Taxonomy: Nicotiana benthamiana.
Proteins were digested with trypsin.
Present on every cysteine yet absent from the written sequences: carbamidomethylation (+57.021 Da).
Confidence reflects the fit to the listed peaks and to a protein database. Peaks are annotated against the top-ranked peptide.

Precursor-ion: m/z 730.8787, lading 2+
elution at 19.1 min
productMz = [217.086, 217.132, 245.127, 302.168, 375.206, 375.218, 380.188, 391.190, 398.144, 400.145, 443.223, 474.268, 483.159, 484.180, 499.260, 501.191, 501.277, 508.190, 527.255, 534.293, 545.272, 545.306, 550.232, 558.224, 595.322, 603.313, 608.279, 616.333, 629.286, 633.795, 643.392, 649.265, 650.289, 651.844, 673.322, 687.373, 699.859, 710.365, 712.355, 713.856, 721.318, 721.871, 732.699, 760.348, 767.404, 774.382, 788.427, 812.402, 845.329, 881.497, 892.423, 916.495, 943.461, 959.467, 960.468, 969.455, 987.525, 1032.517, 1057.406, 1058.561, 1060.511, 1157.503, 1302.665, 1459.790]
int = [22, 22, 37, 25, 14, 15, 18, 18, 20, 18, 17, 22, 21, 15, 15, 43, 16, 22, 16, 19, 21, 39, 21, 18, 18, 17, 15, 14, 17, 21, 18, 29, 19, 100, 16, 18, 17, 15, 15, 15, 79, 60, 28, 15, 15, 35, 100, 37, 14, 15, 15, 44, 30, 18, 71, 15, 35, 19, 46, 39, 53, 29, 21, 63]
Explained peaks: 474.27 is y4, 545.31 is y5, 616.33 is y6, 687.37 is y7, 788.43 is y8, 916.50 is y9, 987.53 is y10, 1058.56 is y11, 603.31 is y12(2+), 1302.67 is y13, 651.84 is y13(2+), 545.27 is b6, 673.32 is b7, 774.38 is b8, 527.26 is b6-H2O, 721.87 is precursor-H2O(2+)
Potential peptides:
- GTPFAAQTAAAN(+0.98)AIR (0.90)
Molecular formula: C63H101N19O21 | Theoretical neutral mass: 1459.7419 Da | Mass error: +0.6 ppm | Share of listed intensity explained: 34% | Bonds covered: 10 of 14 | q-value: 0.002 | Protein: Small ribosomal subunit protein uS11c (rps11, Q3C1M2) | Protein positions: 67-81